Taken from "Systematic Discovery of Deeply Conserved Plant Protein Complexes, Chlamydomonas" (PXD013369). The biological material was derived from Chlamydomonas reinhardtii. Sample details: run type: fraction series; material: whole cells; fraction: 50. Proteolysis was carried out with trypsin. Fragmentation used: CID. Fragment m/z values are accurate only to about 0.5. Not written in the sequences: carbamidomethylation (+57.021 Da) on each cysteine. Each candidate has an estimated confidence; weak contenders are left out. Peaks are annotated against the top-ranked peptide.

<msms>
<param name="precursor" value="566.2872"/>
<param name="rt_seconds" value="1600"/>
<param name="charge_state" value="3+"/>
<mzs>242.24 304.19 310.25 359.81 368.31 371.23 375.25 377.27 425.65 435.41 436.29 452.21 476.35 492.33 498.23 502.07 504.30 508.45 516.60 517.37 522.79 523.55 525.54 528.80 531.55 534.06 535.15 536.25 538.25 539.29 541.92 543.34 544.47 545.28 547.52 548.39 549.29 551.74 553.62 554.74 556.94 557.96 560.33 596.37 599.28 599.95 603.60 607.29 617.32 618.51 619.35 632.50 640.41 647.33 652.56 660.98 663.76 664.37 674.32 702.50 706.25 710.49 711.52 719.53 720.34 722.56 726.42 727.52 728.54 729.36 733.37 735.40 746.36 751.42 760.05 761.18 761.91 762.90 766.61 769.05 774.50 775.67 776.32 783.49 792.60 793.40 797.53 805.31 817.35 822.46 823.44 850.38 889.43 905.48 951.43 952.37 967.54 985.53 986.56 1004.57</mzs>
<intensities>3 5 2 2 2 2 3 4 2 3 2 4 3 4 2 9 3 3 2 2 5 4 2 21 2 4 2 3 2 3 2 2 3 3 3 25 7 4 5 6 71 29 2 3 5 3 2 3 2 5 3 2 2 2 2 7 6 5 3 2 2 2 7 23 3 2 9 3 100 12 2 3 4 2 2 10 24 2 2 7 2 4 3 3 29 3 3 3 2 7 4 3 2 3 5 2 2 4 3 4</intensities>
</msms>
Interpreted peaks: 377.27 y(3) +MVK, 492.33 y(4) +D, 607.29 y(5) +D, 735.40 y(6) +K, 850.38 y(7) +D, 951.43 y(8) +T, 728.54 y(12)^2, 792.60 y(13)^2 +K, 528.80 y(13)^3, 242.24 b(2) +IK, 371.23 b(3) +E, 647.33 b(5) +EF, 746.36 b(6) +V, 726.42 b(12)^2, 719.53 y(12)-H2O^2, 952.37 y(8) 13C
Candidate sequences: {"IKEEFVTDKDDMVK": "99%"}
Modifications: none
Molecular formula: C74H121N17O26S
Precursor mass error: +0.5 ppm
Explained intensity: 34%
Bond coverage: 11 of 13
Protein match: ATP-dependent Clp protease proteolytic subunit (CHLRE_12g500950v5, A8IJ60)
Organism: Chlamydomonas reinhardtii
Observed mass: 1695.840 Da
Residues whose order the peaks leave open: E4-F5, V13-K14